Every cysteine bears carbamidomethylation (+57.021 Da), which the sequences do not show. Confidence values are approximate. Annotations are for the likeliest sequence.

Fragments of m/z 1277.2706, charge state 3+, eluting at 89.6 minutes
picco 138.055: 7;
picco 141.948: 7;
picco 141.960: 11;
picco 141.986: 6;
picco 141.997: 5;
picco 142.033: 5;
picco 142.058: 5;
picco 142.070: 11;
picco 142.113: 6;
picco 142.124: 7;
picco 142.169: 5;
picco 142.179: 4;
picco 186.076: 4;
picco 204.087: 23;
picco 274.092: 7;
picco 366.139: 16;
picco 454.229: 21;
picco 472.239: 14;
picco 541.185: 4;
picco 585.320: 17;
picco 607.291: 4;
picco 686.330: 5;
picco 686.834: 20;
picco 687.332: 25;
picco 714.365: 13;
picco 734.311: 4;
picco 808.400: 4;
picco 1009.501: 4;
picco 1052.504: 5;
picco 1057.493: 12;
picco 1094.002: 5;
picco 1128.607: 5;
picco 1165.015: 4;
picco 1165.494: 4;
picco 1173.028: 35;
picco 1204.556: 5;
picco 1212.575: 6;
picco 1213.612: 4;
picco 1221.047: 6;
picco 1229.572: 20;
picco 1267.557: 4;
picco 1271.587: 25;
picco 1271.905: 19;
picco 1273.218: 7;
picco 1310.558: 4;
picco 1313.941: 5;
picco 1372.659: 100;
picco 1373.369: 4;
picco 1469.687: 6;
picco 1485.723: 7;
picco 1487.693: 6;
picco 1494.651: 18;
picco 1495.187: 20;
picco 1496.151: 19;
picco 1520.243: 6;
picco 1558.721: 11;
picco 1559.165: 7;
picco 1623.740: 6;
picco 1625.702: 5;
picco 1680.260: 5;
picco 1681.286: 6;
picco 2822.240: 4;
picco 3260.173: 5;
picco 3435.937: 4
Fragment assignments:
y5	686.330
y8 +LEE	1057.493
y9 +F	1204.556
y11 +PA	1372.659
y11^2+	686.834
y12 +L	1485.723
y18^2+	1094.002
y26^2+	1494.651
y27^2+ +K	1558.721
b5	472.239
b6 +I	585.320
b7 +E	714.365
b14	1469.687
b22^2+	1173.028
b23^2+ +L	1229.572
b5-H2O	454.229
b23-NH3^2+	1221.047
precursor-NH3^3+	1271.587
internal PAFLEE	687.332
Proposed peptide: DALTAIEKPTGDEQSSGCLENQLPAFLEELCHEK
Confidence: good
Other candidates: none found
Share of listed intensity explained: 54%
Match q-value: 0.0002
Species: Homo sapiens

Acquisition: Material from Homo sapiens was analysed. Sample details: material: tracheal aspirate; clinical group: intubated premature infant with lung injury. The enzyme used for digestion was trypsin. Which instrument and fragmentation? Q Exactive and HCD.